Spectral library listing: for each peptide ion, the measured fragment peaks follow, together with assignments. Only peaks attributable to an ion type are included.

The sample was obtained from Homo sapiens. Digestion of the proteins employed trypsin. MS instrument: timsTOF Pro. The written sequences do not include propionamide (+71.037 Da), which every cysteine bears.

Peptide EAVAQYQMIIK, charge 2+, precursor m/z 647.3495
260.199   119 y_2, 282.146   128 b_3-H2O, 353.183   118 b_4-H2O, 371.196   148 b_4, 373.281   90 y_3, 481.237   104 b_5-H2O, 504.325   213 y_4, 632.382   251 y_5, 795.444   854 y_6, 906.476   261 y_7-NH3
923.507   565 y_7, 977.510   121 y_8-NH3, 994.537   1000 y_8, 1093.603   208 y_9
Confidence: firm

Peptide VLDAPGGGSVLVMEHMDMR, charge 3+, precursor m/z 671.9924
300.156   72 internal LDA, 306.163   350 y_2, 328.188   290 b_3, 356.158   76 internal PGGGS, 371.230   54 a_4, 399.224   64 b_4, 421.189   84 y_3, 455.225   136 internal PGGGSV, 552.222   59 y_4, 689.286   284 y_5
731.336   113 y_13^2+, 754.363   46 b_9, 759.846   131 y_14^2+, 760.350   217 y_14^2+ M+1, 799.376   51 y_15-H2O^2+, 808.372   1000 y_15^2+, 818.327   245 y_6, 843.893   159 y_16^2+, 901.402   178 y_17^2+, 949.366   400 y_7
1048.435   253 y_8, 1161.522   213 y_9
Confidence: firm